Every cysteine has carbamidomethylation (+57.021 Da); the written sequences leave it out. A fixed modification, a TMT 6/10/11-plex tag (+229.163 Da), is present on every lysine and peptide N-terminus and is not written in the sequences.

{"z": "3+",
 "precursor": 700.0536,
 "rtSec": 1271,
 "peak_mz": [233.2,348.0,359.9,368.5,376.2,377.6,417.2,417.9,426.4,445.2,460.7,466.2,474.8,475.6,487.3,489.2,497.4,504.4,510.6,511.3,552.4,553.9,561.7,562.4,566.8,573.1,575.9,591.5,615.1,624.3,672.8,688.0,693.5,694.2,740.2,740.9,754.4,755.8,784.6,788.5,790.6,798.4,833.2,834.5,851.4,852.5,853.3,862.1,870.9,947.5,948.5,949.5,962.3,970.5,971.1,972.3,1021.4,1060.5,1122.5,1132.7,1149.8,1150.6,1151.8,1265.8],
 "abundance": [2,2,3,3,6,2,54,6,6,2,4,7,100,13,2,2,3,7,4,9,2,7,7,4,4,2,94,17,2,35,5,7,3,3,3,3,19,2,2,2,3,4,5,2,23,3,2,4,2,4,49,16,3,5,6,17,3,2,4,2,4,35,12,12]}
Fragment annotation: y1+ 376.2, y2+ 504.4, y3+ 591.5, y5+ 851.4, y5++ 426.4, y6+ 948.5, y6++ 474.8, y9+ 1265.8, b2++ 359.9, b3++ 417.2, b5++ 511.3, b6+ 1150.6, b6++ 575.9, b7++ 624.3, b8++ 672.8, b11++ 862.1, y4+ or b9++ 754.4, p-H2O+++ 694.2, y5+ isotope 852.5, y6+ isotope 949.5, b6+ isotope 1151.8
Candidate: KMDSTEPPYSQK
Confidence: 99%
PTMs: only the fixed ones; Monoisotopic mass: 2097.1385 Da; Share of listed intensity explained: 75%; Stretches of unproven order: K1-M2, S4-T5

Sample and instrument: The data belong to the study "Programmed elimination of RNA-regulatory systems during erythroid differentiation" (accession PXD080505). Species in the dataset: Homo sapiens and Mus musculus. The study asks how the CTLH (GID) ubiquitin ligase complex, directed by YPEL5, eliminates RNA-regulatory proteins during late erythropoiesis. These runs are the 12 basic reversed-phase fractions of one TMT-multiplexed proteomics experiment on sorted blood reticulocytes, apparently comparing mice deficient in UBE2H or MAEA (CTLH pathway components) with controls. Sample details: material: sorted blood reticulocytes; method: TMT multiplexed, SPS-MS3 with FAIMS; fraction: BPRP fraction 08. Cleaved with trypsin. Precursors were fragmented using CID. Expect fragment mass errors of up to 0.5 m/z.